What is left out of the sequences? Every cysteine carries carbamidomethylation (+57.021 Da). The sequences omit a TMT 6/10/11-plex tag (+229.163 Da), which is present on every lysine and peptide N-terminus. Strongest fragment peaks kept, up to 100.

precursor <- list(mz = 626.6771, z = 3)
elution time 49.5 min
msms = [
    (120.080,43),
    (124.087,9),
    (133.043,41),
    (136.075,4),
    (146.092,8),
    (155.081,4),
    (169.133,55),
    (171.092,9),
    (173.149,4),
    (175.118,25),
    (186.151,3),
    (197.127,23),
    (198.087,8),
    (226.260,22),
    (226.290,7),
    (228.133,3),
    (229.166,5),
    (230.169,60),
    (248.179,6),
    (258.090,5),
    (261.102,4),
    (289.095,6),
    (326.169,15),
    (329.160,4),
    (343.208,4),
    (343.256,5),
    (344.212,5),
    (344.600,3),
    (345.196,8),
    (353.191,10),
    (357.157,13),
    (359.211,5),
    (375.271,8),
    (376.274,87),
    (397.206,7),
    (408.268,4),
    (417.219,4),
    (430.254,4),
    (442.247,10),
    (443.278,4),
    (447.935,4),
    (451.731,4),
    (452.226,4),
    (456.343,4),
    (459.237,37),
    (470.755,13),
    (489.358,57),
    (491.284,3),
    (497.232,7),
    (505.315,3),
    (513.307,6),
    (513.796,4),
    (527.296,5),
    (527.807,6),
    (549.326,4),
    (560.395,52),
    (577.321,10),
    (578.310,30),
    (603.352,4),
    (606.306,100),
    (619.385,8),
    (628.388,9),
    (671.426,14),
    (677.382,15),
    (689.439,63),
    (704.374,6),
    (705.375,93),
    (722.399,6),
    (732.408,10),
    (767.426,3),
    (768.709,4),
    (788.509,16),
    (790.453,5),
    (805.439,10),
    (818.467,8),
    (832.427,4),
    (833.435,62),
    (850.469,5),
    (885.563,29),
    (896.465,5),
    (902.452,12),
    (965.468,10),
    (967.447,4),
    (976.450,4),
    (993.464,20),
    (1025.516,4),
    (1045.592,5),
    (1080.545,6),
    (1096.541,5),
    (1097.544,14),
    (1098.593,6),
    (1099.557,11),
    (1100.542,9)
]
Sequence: DNFVQCPVEALK, 99%
Modified residues: only the fixed ones; Chemical formula: C78[13C]8H138N18[15N]2O24S; Theoretical neutral mass: 1877.0123 Da; Precursor error: -1.5 ppm; Intensity explained: 71%; Bond coverage: 11 of 11; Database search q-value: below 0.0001; Taxon: Homo sapiens; Neutral mass: 1877.009 Da; Stretches of unproven order: none
Peak identities: 606.306 b3 | 705.375 b4 | 376.274 y1 | 689.439 y4 | 833.435 b5 | 230.169 tag ion | 489.358 y2 | 169.133 int. PV-CO | 560.395 y3 | 120.080 Imm-F | 133.043 Imm-C(cam) | 459.237 b2 | 578.310 a3 | 885.563 y6 | 197.127 int. PV | 993.464 b6 | 788.509 y5 | 677.382 a4 | 326.169 int. PVE | 671.426 y4-H2O | 357.157 int. CPV | 965.468 a6 | 805.439 a5 | 345.196 b1 | 397.206 int. PVEA | 289.095 int. QC | 258.090 int. CP | 1045.592 y7 | 443.278 y6++ | 261.102 int. QC-CO | 767.426 y11++ | 228.133 int. VQ

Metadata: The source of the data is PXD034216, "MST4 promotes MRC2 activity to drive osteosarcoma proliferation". The origin of the sample is Homo sapiens. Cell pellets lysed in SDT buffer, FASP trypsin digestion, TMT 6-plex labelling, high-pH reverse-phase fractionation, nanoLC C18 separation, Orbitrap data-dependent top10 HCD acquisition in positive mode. Conditions of this sample: strain: SaOS-2; material: osteosarcoma cells; tmt mix: MST4 overexpression and empty vector control, three replicates each. The protease used was trypsin. Acquisition: HCD on Orbitrap Fusion.